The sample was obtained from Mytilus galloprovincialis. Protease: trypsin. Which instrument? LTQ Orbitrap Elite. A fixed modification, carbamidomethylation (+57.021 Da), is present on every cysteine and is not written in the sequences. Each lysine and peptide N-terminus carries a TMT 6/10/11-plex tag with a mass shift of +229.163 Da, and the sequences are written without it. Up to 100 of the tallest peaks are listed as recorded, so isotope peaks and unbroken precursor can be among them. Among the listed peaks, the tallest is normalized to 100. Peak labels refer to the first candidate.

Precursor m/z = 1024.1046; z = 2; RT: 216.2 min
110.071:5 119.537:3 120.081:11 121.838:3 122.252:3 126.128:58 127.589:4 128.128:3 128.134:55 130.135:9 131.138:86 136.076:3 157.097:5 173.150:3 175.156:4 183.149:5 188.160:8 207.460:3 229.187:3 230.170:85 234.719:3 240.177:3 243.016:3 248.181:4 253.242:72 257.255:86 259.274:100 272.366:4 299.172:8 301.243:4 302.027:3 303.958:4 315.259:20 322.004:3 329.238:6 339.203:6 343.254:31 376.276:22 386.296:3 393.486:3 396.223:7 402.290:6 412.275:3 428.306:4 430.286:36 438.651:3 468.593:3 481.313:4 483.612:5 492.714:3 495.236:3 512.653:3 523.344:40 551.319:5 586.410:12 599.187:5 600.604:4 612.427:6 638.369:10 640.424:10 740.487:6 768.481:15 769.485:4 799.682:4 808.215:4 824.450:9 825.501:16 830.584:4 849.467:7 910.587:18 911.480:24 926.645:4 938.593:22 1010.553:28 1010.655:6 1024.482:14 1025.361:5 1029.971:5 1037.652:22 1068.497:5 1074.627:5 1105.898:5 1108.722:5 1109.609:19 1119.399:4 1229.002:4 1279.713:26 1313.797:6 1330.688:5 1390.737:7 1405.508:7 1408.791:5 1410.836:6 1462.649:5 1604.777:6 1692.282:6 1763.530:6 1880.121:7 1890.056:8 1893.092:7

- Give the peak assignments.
  y1 +K at 376.28, y2 +F at 523.34, y3 +D at 638.37, y4 +W at 824.45, y5 +S at 911.48, y6 +V at 1010.55, y7 +V at 1109.61, y9 +GI at 1279.71, b1 +L at 343.25, b2 +S at 430.29, b4 +PL at 640.42, b5 +Q at 768.48, b6 +G at 825.50, b7 +I at 938.59, b8 +V at 1037.65, b2-H2O at 412.28, a1 at 315.26, a2 at 402.29, a4 at 612.43, a5 at 740.49, a7 at 910.59, int LQG at 299.17, int PLQ at 339.20, int PLQG at 396.22, F immonium at 120.08, whole tag at 230.17, reporter ion at 126.13, reporter ion at 128.13, reporter ion at 128.13, reporter ion at 130.14, reporter ion at 131.14, b5 M+1 at 769.49

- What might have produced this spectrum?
  - LSPLQGIVVSWDFK - near certain, 99%

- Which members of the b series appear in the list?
  b1, b2, b4, b5, b6, b7 and b8.

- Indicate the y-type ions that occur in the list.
  y1, y2, y3, y4, y5, y6, y7 and y9.